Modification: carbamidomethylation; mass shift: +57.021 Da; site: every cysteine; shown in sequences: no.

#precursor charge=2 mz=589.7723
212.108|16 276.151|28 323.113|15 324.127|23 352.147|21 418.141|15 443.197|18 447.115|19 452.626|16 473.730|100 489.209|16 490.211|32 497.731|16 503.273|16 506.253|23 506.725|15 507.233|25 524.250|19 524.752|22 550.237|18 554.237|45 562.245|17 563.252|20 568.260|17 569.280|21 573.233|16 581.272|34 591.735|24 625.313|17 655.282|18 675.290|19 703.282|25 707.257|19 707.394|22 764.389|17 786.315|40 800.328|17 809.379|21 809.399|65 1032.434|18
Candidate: MTHGEFTVEK (confidence 0.99)
PTMs: none
Formula: C51H79N13O17S
Theoretical neutral mass: 1177.5438 Da
Precursor error: -11.6 ppm
Explained intensity: 43%
Observed mass: 1177.530 Da
Fragment assignments: y2 at 276.151, y7 at 809.399, y8²⁺ at 473.730, y9²⁺ at 524.250, b6 at 703.282, b6²⁺ at 352.147, b9 at 1032.434, b7-H2O at 786.315, b8-H2O²⁺ at 443.197, prec-NH3²⁺ at 581.272, int HGE at 324.127, y9²⁺+i at 524.752

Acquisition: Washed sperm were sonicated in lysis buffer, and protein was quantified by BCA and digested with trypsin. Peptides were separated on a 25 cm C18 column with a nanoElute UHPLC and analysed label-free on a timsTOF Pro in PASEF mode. Sample conditions: organism: Macaca fascicularis; material: sperm. Enzyme: trypsin. Acquisition was done on timsTOF Pro.